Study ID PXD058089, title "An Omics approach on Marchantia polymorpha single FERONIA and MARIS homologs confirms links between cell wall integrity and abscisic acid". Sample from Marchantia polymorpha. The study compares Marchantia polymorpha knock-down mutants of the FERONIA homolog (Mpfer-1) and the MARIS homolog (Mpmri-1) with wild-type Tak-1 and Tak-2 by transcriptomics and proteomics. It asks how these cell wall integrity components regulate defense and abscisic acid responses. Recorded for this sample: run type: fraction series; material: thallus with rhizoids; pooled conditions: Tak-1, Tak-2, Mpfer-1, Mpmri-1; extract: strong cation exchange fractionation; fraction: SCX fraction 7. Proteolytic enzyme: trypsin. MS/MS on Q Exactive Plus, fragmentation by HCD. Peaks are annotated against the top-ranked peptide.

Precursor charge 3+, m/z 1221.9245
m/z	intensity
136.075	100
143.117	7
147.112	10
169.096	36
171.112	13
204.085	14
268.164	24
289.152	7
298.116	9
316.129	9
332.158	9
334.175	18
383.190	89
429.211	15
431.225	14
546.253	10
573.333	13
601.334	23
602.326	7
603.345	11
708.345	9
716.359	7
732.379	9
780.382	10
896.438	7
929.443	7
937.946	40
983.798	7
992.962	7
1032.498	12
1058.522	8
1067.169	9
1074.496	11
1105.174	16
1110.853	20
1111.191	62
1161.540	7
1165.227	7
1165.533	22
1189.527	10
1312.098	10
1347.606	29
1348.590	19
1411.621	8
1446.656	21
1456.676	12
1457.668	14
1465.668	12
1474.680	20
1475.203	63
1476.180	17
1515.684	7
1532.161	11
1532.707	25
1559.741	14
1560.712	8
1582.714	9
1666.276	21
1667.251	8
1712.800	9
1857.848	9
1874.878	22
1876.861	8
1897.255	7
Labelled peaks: 147.11 [y1 +K] | 603.35 [y6] | 732.38 [y7 +E] | 1032.50 [y9 +HY] | 1161.54 [y10 +E] | 1347.61 [y12 +GE] | 1446.66 [y13 +V] | 1559.74 [y14 +I] | 780.38 [y14++] | 1874.88 [y16 +PW(+31.99)] | 937.95 [y16++] | 1058.52 [y18++ +LQ] | 1312.10 [y23++] | 1474.68 [y26++ +PLD] | 1110.85 [y30+++] | 171.11 [b2 +GI] | 334.18 [b3 +Y] | 431.23 [b4 +P] | 601.33 [b6 +AV] | 716.36 [b7 +D] | 1857.85 [y16-NH3] | 929.44 [y16-NH3++] | 992.96 [y17-H2O++] | 1165.53 [y20-H2O++] | 1465.67 [y26-H2O++] | 1457.67 [b26-H2O++] | 143.12 [a2] | 573.33 [a6] | 268.16 [internal PAV] | 332.16 [internal YPA] | 383.19 [internal PAVD] | 429.21 [internal PW(+31.99)I] | 136.08 [Imm-Y] | 1111.19 [y30+++ 13C]
Top candidate: GIYPAVDPLDSTSTMLQPW(+31.99)IVGEEHYETAQGVK [40%]